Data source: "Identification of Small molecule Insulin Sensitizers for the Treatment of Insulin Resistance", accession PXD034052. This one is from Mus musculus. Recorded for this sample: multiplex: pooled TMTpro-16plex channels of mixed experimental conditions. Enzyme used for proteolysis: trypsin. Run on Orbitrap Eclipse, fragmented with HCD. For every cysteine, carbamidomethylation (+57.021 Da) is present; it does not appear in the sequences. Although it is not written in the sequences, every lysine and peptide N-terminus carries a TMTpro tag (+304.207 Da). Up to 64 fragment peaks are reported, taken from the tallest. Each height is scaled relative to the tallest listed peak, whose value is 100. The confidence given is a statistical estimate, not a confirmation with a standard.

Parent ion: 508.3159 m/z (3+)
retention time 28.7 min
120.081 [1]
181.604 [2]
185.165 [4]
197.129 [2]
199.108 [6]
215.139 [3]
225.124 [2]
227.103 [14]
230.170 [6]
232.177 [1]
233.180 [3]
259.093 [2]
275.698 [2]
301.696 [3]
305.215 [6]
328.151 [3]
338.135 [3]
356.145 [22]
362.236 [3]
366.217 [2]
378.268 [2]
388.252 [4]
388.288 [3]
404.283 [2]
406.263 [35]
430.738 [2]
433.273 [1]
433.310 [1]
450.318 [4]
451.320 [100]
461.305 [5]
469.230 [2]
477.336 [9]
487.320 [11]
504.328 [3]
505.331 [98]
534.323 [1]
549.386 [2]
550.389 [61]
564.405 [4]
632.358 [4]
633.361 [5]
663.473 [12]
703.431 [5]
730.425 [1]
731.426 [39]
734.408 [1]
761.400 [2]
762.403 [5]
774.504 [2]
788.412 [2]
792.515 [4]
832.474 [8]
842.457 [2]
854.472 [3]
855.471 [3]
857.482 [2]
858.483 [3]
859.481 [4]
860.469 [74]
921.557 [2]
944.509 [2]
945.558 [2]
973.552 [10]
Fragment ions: 451.32 -> y1 +K; 550.39 -> y2 +V; 275.70 -> y2(2+); 663.47 -> y3 +L; 792.52 -> y4 +E; 921.56 -> y5 +E; 406.26 -> b1 +T; 505.33 -> b2 +V; 731.43 -> b4 +PE; 860.47 -> b5 +E; 973.55 -> b6 +L; 433.31 -> y1-H2O; 774.50 -> y4-H2O; 388.25 -> y4-NH3(2+); 487.32 -> b2-H2O; 842.46 -> b5-H2O; 378.27 -> a1; 477.34 -> a2; 703.43 -> a4; 832.47 -> a5; 945.56 -> a6; 197.13 -> int VP; 199.11 -> int PE-CO; 227.10 -> int PE; 259.09 -> int EE; 338.14 -> int PEE-H2O; 356.15 -> int PEE; 469.23 -> int PEEL; 305.22 -> whole tag
Assignment: TVPEELVK (confidence 99%)
PTMs: only the fixed ones | Elemental formula: C57[13C]14H121N11[15N]4O20 | Precursor error: -0.3 ppm | Share of listed intensity explained: 85% | Backbone bonds with an ion: 7 of 7 | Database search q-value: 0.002 | From protein: Pre-mRNA-processing factor 19 (Prpf19, Q99KP6) | Residues: 193-200 | Taxon: Mus musculus | Neutral mass: 1521.926 Da | Order taken from the database: none